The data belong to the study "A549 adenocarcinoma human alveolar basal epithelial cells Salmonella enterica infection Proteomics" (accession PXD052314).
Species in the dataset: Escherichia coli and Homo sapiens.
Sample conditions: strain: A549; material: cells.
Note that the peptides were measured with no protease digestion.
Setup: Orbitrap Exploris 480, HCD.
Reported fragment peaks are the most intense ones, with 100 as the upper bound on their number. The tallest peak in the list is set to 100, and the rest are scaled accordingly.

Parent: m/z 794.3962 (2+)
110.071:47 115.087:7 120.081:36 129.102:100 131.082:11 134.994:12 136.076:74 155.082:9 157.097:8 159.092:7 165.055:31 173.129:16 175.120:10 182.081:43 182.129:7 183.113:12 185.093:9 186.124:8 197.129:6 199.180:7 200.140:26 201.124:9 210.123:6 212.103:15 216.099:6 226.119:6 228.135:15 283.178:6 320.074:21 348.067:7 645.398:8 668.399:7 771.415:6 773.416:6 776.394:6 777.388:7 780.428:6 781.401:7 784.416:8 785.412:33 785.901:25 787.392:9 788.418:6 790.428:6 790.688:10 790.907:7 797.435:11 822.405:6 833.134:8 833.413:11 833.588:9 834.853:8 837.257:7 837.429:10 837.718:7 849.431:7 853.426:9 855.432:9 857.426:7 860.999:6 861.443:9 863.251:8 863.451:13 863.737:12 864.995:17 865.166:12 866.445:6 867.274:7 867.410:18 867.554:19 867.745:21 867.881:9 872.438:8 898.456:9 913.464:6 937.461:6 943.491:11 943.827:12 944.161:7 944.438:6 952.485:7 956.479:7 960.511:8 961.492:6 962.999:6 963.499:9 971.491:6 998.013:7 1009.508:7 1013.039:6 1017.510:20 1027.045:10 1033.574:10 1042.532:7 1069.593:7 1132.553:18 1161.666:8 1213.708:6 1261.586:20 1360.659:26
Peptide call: QVVEDGYEFFAKR
Probability: 99%
Alternative assignments: none
Modified residues: none
Measured neutral mass: 1586.778 Da
Order not fixed by the main ion series: Q1-V2, F9-K12
Peaks accounted for: imm(Y) (136.076), imm(F) (120.081), a2 (200.140), y11 (1360.659), y8 (1017.510), y10 (1261.586), y9 (1132.553), b2 (228.135), y6 (797.435), y1 (175.120), y7 (960.511), y5 (668.399), b2-H2O (210.123)